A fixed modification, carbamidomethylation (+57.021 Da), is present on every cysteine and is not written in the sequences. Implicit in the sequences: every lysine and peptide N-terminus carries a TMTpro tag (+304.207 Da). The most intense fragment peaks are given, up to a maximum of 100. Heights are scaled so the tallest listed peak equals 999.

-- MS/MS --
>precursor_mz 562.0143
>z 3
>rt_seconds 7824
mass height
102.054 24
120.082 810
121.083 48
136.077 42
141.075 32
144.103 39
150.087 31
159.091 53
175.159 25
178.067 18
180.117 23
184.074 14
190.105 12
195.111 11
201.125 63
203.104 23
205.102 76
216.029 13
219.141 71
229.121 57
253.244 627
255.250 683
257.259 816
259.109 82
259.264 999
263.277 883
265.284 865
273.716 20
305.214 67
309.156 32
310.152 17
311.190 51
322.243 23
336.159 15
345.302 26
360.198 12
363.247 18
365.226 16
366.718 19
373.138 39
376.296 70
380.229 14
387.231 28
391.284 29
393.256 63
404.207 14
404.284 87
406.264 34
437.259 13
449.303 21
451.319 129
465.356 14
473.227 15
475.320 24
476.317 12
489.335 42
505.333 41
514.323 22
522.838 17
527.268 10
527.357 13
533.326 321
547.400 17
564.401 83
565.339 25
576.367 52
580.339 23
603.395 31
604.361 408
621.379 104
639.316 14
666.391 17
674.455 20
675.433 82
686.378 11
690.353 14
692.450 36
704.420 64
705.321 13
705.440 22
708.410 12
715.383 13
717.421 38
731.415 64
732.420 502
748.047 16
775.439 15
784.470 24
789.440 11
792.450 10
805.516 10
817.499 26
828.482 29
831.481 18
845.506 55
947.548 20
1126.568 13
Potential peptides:
#1 VEAQLFQLK - confident, 99%
Mods: only the fixed ones; Calculated mass: 1683.0216 Da; Mass error: -0.3 ppm; Intensity explained: 29%; Bond coverage: 8 of 8; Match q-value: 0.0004; Source protein: GRIP and coiled-coil domain-containing protein 2 (Gcc2, A0A8C2MZJ5); Location: 1468-1476; Protein's organism: Cricetulus griseus; Precursor neutral mass: 1683.021 Da; Order taken from the database: none
What each peak is: 451.319 is y1, 564.401 is y2, 692.450 is y3, 576.367 is y7^2, 404.284 is b1, 533.326 is b2, 604.361 is b3, 732.420 is b4, 845.506 is b5, 674.455 is y3-H2O, 675.433 is y3-NH3, 715.383 is b4-NH3, 828.482 is b5-NH3, 505.333 is a2, 704.420 is a4, 102.054 is Imm-E, 120.082 is Imm-F, 305.214 is whole tag

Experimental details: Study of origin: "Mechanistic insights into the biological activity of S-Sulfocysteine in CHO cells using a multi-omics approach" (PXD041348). The origin of the sample is Cricetulus griseus. Sample conditions: run type: fraction series; strain: CHO-K1 GS; material: cells; extract: tryptic peptides, high pH reversed-phase fraction; fraction: fraction 4. Peptides were generated by digestion with trypsin. Which instrument? timsTOF Pro.